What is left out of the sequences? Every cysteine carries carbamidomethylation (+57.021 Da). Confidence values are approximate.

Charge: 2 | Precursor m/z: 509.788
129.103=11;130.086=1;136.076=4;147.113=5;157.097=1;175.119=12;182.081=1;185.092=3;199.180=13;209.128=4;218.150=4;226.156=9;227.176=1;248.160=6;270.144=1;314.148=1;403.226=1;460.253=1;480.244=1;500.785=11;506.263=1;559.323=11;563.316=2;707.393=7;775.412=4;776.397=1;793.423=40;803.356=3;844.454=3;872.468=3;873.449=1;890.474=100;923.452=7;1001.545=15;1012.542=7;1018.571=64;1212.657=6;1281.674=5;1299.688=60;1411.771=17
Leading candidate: KPSFGVLDR
Posterior probability: 0.99
PTMs: none | Elemental formula: C46H75N13O13 | Calculated monoisotopic mass: 1017.5607 Da | Backbone bonds with an ion: 5 of 8 | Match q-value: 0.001 | Residues whose order the peaks leave open: S3-F4, G5-V6, L7-D8
Peak annotations:
890.474 → y8
1018.571 → parent
793.423 → y7
175.119 → y1
500.785 → parent-18^2
559.323 → y5
129.103 → int. GV-28
226.156 → b2
775.412 → y7-18
209.128 → b2-17
844.454 → b8
872.468 → y8-18
185.092 → int. PS
873.449 → y8-17
403.226 → y3
460.253 → b4
157.097 → int. GV
776.397 → y7-17

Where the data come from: Species listed for the study: Spodoptera frugiperda and Trichoplusia ni. Experimental condition: strain: High Five; material: cells; extract: tryptic peptides, high pH reversed-phase prefractionated; method: MaxQuant Andromeda peak list, HCD FTMS. Enzymatic digestion was performed using trypsin. Charge deconvolution was applied to those fragments whose charge was readable.